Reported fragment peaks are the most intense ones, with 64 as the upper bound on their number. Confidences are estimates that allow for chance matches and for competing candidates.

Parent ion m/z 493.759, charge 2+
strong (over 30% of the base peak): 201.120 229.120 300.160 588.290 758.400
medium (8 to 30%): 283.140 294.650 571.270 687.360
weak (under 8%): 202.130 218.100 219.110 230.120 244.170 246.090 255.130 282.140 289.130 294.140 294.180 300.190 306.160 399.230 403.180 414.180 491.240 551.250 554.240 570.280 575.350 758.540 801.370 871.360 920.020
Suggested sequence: DIAVPANMR
Certainty: near certain
Not ruled out: -
Modified residues: none
Elemental formula: C41H71N13O13S
Explained intensity: 92%
Bonds covered: 5 of 8
Protein's organism: Rattus norvegicus
Specificity: one end was not made by the enzyme
Residues the ladder does not order: D1-I2, A6-N7, M8-R9
Fragment annotation:
| m/z | ion |
|---|---|
| 201.120 | a_2 |
| 229.120 | b_2 |
| 246.090 | int. NM |
| 282.140 | b_3-H2O |
| 283.140 | int. PAN |
| 289.130 | y_2-NH3 |
| 294.650 | y_5++ |
| 300.160 | b_3 |
| 306.160 | y_2 |
| 399.230 | b_4 |
| 403.180 | y_3-NH3 |
| 414.180 | int. PANM |
| 491.240 | y_4 |
| 571.270 | y_5-NH3 |
| 588.290 | y_5 |
| 687.360 | y_6 |
| 758.400 | y_7 |

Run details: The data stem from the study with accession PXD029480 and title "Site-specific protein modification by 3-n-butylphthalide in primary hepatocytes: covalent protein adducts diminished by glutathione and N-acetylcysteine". The analysed material came from Rattus norvegicus. Protease: trypsin. The peptides were measured on Q Exactive HF-X.